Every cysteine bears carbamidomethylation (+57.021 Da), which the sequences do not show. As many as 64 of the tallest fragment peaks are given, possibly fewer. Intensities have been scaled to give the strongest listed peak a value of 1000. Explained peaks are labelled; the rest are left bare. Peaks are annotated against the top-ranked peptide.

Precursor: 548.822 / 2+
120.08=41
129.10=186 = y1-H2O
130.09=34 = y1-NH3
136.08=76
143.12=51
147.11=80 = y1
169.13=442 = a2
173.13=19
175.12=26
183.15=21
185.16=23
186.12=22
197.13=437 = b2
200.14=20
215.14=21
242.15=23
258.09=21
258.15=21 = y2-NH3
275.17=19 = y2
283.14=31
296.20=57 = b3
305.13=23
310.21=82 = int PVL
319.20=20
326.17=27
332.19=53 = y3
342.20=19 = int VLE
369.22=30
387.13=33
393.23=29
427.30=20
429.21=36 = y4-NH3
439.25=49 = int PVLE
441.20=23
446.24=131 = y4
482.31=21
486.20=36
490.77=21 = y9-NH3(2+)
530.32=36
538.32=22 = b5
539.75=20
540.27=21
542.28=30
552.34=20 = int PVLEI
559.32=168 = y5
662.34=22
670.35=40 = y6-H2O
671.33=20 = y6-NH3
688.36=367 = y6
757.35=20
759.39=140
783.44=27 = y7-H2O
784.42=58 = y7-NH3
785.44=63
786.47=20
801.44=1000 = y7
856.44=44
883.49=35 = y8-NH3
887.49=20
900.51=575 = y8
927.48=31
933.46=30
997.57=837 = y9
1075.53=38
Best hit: VPVLEINGQK
P(correct): 99%
Modified residues: none
Calculated mass: 1095.6288 Da
Cleavages seen: 9 of 9
Source protein: glutathione transferase (g.19745, A0A1B6FP64)
Residues: 54-63

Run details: Recorded for this sample: organism: Cuerna striata; material: spermatostyles (pooled from several males); extract: SDS-PAGE gel slice, in-gel tryptic digest; fraction: gel slice 3. The sample was digested using trypsin. MS used: Orbitrap Fusion Lumos.